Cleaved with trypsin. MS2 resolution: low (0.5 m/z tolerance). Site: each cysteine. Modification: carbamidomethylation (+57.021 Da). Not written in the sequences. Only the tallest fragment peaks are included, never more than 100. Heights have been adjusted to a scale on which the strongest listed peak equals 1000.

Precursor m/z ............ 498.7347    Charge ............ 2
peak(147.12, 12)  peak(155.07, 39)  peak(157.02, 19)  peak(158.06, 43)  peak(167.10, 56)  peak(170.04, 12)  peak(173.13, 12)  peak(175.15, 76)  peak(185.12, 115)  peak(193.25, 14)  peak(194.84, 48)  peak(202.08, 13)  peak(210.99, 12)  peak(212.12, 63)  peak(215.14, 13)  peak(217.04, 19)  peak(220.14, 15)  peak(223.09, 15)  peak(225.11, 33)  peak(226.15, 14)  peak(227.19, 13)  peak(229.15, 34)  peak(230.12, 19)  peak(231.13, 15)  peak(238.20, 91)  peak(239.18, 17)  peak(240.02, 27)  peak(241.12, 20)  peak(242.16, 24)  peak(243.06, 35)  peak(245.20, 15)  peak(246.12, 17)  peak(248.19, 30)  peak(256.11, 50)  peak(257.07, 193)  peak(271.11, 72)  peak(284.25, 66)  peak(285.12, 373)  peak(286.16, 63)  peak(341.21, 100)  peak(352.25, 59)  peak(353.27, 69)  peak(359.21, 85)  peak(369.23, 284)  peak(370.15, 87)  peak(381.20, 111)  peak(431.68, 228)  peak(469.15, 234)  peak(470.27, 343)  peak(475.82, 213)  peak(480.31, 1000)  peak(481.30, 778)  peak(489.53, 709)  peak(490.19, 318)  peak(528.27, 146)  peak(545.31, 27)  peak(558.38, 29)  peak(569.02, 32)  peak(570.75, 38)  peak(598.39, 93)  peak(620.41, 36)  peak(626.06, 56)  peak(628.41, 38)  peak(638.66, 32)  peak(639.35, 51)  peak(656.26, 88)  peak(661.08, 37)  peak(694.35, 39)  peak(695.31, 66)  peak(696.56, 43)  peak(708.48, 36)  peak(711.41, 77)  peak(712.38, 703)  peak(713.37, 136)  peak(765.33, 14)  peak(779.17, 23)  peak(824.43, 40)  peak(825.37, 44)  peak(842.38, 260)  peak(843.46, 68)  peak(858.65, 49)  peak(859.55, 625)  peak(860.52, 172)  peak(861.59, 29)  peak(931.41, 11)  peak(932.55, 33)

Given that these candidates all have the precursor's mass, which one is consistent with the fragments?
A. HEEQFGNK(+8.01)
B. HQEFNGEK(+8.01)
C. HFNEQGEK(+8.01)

It's C: HFNEQGEK(+8.01). Counting the matched b and y ions gives 3 for A, 7 for B and 11 for C.

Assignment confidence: almost certain
Annotated peaks: y1 at 155.07 | a2 at 257.07 | y2 at 284.25 | b2 at 285.12 | y3 at 341.21 | b3-H2O at 381.20 | y4 at 469.15 | parent-H2O 2+ at 489.53 | b4 at 528.27 | y5 at 598.39 | b5-NH3 at 639.35 | b5 at 656.26 | y6-H2O at 694.35 | y6 at 712.38 | b6 at 713.37 | b7-H2O at 824.43 | b7-NH3 at 825.37 | b7 at 842.38 | b7 iso1 at 843.46 | y7 at 859.55 | y7 iso1 at 860.52